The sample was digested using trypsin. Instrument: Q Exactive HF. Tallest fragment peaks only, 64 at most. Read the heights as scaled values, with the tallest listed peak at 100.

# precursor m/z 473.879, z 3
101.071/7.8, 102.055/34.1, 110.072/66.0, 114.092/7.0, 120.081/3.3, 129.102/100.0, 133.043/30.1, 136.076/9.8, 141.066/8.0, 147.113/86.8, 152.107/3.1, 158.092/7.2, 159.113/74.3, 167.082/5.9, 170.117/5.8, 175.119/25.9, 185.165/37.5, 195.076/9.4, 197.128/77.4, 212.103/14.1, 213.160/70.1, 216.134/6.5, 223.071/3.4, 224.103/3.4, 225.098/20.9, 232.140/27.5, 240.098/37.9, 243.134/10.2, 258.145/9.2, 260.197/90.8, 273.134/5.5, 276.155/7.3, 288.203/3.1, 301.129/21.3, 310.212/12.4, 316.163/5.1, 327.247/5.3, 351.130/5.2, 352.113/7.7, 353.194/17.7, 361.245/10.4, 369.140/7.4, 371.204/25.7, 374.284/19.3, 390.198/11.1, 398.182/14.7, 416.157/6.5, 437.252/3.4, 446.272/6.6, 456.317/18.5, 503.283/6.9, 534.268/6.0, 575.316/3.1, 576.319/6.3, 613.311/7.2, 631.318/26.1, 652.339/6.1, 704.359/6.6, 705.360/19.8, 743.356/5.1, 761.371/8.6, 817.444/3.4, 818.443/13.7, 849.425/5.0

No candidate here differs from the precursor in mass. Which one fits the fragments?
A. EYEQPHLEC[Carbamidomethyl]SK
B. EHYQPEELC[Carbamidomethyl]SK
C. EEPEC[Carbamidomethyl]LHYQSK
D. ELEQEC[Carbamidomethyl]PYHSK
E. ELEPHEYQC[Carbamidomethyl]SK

D, namely ELEQEC[Carbamidomethyl]PYHSK. Compare the matched b and y ions: 1 for A, 1 for B, 1 for C, 6 for D and 2 for E.

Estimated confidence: almost certain
Assigned peaks: 101.07 [imm Q], 102.06 [a1], 110.07 [imm H], 129.10 [y1-18], 133.04 [imm C(cam)], 136.08 [imm Y], 147.11 [y1], 216.13 [y2-18], 243.13 [b2], 316.16 [y5^2], 353.19 [y3-18], 371.20 [y3], 398.18 [internal-PYH], 534.27 [y4], 613.31 [y5-18], 631.32 [y5]